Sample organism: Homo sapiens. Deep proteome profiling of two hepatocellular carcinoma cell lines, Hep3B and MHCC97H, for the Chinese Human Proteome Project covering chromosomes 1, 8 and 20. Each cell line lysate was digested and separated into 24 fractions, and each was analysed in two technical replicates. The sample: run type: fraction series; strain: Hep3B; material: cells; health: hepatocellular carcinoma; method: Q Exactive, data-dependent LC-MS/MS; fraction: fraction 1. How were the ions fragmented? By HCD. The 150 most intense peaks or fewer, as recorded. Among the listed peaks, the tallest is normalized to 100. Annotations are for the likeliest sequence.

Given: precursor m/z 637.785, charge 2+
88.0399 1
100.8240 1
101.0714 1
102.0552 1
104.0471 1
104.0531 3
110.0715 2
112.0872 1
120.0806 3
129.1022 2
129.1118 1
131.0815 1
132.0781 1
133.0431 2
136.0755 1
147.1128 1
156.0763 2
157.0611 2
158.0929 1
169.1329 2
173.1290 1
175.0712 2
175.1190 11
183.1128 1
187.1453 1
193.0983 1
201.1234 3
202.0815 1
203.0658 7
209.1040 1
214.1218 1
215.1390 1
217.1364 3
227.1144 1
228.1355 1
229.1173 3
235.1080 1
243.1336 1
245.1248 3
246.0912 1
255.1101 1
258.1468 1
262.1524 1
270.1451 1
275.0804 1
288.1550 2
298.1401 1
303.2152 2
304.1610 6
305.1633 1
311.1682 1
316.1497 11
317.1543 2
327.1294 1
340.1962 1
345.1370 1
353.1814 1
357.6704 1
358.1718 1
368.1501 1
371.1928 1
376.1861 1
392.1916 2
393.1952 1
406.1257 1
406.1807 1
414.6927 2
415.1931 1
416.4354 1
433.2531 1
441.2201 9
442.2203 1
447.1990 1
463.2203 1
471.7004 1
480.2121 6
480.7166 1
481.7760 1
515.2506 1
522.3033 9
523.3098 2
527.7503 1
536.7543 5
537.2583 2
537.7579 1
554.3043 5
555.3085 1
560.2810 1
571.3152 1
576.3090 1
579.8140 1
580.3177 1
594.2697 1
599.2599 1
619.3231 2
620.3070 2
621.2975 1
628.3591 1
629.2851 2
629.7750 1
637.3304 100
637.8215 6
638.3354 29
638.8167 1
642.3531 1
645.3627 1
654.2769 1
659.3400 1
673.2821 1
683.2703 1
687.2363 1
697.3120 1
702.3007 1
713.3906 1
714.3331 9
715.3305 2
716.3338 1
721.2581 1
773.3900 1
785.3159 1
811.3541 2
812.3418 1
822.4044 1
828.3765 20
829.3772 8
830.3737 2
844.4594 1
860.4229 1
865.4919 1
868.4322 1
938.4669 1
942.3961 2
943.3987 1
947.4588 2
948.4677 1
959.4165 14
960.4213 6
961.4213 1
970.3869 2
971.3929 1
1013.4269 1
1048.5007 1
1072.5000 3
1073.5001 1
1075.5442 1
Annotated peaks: y1 175.1190, y2 304.1610, y3 441.2201, y4 554.3043, y5 714.3331, y5^2 357.6704, y6 828.3765, y6^2 414.6927, y7 959.4165, y7^2 480.2121, y8 1072.5000, y8^2 536.7543, y9^2 594.2697, b2 203.0658, b3 316.1497, b6 721.2581, y1-17 158.0929, y5-17 697.3120, y6-17 811.3541, y6-17^2 406.1807, y7-17 942.3961, y7-17^2 471.7004, y8-18^2 527.7503, b3-18 298.1401, a2 175.0712, a3 288.1550, int DL-28 201.1234, int DL 229.1173, int MN 246.0912, int NC[Carbamidomethyl] 275.0804, D immonium 88.0399, E immonium 102.0552, M immonium 104.0531, H immonium 110.0715, R-17 immonium 112.0872, R immonium 129.1118, C(cam) immonium 133.0431, y2 M+1 305.1633, b3 M+1 317.1543, y5^2 M+1 358.1718, y6^2 M+1 415.1931, y3 M+1 442.2203, y7^2 M+1 480.7166, y8^2 M+1 537.2583, y8^2 M+2 537.7579, y4 M+1 555.3085, y5 M+1 715.3305, y5 M+2 716.3338, y6 M+1 829.3772, y6 M+2 830.3737, y7-17 M+1 943.3987, y7 M+1 960.4213, y7 M+2 961.4213, y8 M+1 1073.5001
Sequence: SDLMNC[Carbamidomethyl]LHER
Chance of being right: 99%
Formula: C50H83N17O18S2 | Explained intensity: 43% | Cleavages seen: 9 of 9 | Neutral mass: 1273.555 Da | Residues the ladder does not order: none